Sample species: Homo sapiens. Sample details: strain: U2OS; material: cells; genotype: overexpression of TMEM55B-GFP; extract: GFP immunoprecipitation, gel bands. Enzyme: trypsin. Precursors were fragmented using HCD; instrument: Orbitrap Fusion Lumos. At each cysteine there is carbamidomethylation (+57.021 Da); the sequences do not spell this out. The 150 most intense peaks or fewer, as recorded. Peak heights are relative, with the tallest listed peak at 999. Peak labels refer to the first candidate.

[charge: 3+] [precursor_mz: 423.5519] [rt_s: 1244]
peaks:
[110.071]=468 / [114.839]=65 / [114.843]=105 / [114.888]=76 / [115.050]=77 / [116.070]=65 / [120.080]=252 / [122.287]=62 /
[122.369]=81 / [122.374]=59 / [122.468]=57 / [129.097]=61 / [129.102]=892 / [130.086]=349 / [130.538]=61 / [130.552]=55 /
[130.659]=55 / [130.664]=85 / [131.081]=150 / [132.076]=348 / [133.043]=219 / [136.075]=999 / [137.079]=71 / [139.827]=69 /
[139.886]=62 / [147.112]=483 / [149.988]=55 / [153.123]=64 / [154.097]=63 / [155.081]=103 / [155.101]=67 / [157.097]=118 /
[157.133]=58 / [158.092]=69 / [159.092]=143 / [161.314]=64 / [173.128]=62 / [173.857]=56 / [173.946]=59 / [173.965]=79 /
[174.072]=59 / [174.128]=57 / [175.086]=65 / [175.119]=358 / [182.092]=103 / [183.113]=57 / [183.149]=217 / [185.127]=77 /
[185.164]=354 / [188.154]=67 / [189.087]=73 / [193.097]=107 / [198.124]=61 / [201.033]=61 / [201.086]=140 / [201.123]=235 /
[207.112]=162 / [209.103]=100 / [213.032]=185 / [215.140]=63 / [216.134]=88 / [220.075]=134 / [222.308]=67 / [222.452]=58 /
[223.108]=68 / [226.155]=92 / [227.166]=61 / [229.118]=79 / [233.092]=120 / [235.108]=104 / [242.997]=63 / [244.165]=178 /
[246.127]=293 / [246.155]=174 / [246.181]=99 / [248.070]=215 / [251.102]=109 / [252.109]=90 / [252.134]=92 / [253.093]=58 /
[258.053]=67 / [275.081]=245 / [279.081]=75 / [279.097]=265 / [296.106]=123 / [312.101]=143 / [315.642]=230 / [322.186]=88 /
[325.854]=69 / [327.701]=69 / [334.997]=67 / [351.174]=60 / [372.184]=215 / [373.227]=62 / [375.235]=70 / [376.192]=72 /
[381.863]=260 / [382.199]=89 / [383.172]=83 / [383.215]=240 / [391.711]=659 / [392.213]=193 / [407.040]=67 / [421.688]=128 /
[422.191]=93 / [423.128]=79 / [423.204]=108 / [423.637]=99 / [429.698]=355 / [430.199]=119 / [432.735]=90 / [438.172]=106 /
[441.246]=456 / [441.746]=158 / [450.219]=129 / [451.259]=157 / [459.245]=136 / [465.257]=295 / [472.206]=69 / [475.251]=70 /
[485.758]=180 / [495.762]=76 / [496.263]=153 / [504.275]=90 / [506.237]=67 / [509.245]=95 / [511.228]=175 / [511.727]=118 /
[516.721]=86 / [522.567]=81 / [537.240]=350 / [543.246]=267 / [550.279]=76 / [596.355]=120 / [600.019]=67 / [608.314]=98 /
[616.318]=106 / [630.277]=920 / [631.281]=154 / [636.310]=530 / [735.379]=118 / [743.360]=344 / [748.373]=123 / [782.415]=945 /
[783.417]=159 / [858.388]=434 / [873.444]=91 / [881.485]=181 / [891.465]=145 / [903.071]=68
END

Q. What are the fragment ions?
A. Imm-H = 110.07, y1-H2O = 129.10, y1-NH3 = 130.09, Imm-C(cam) = 133.04, y1 = 147.11, y3^2 = 173.13, y2 = 246.18, b2-NH3 = 258.05, b2 = 275.08, y7^2 = 391.71, y7^2 isotope = 392.21, y8-NH3^2 = 432.74, internal-GENH = 438.17, y8^2 = 441.25, y8^2 isotope = 441.75, y5 = 596.36, y7 = 782.42, y7 isotope = 783.42, y8 = 881.49

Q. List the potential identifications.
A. NCLVGENHVVK (very strong, 99%)

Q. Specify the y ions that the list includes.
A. y1, y2, y3, y5, y7 and y8.